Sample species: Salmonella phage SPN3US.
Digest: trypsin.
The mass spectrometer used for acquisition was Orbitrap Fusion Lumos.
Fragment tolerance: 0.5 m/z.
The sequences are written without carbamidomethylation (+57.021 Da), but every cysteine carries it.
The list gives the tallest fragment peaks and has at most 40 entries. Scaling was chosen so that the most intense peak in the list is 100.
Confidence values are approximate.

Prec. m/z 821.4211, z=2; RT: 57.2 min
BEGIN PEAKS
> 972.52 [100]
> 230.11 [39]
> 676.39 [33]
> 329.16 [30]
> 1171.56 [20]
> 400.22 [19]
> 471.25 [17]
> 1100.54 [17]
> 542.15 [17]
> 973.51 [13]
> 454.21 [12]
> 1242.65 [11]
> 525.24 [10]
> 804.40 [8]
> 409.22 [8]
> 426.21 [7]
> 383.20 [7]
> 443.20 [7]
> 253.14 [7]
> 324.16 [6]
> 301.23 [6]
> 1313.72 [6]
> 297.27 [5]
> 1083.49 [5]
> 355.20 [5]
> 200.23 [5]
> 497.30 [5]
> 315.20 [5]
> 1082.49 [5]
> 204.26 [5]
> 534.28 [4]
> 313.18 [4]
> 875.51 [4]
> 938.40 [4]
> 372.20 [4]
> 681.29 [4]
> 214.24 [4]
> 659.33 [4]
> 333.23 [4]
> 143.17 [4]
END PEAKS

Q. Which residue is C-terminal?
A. Residue: arginine (R).

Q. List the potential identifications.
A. DNVAAAQPAQPGLFSR [secure, 99%]

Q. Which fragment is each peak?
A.
mz,ion
230.11,b2
301.23,a3
329.16,b3
372.20,a4
383.20,b4-NH3
400.22,b4
409.22,y3
443.20,a5
454.21,b5-NH3
471.25,b5
525.24,b6-NH3
542.15,b6
659.33,y6-NH3
676.39,y6
804.40,y7
875.51,y8
938.40,a10
972.52,y9
973.51,y9 iso1
1082.49,y10-H2O
1083.49,y10-NH3
1100.54,y10
1171.56,y11
1242.65,y12
1313.72,y13

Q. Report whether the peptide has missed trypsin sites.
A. It has none.